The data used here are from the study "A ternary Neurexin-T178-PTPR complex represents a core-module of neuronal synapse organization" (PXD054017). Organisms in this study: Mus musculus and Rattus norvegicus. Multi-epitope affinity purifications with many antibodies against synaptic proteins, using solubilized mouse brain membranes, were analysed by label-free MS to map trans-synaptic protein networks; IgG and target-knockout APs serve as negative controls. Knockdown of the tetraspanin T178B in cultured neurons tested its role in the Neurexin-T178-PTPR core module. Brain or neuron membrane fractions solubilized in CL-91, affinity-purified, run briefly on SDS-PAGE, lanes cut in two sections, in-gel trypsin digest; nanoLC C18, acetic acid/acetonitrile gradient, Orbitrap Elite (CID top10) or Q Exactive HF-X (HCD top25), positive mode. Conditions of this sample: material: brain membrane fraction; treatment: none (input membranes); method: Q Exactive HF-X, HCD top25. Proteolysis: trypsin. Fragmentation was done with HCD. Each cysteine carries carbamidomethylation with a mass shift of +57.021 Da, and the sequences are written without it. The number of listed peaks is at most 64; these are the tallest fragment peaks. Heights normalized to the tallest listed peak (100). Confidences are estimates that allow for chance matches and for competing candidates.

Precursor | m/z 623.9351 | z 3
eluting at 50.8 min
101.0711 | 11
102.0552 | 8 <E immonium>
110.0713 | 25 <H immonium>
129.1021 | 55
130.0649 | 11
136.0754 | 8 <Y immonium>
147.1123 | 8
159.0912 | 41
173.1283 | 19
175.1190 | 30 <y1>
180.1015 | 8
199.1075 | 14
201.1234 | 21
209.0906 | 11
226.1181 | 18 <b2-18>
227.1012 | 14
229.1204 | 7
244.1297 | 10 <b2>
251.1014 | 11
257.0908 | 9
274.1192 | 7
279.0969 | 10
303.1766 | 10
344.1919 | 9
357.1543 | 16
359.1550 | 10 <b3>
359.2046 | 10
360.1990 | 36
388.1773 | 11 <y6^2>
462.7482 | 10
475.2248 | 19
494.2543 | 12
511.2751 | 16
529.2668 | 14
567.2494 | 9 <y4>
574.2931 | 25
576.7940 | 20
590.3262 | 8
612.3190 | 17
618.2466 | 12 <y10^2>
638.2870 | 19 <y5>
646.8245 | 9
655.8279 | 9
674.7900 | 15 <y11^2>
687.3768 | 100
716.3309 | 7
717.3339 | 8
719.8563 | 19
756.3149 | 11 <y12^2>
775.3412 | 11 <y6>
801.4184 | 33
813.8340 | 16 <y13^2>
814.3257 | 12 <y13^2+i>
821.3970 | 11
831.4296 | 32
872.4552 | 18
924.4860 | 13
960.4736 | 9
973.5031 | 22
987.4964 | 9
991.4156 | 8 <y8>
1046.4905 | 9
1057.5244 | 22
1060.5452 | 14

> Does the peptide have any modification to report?
No, none.

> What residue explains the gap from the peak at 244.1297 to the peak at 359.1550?
Taking the difference yields 115.0253, in agreement with aspartate (D), residue mass 115.0269.

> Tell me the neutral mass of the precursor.
The neutral mass is 1868.783 Da, from (m/z − 1.00728) × 3.

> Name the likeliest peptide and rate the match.
DKDYLDESEHANYDR
Confidence in the match: 99%
Apparently also in the isolation window: RKQPPTSEPMASQPEGSLVDGQR, 4+, precursor 624.56. Ions: y2 303.1766, y3 360.1990, y4 475.2248, y5 574.2931, y6 687.3768, y8 831.4296, b8 924.4860, y9 960.4736, y10 1057.5244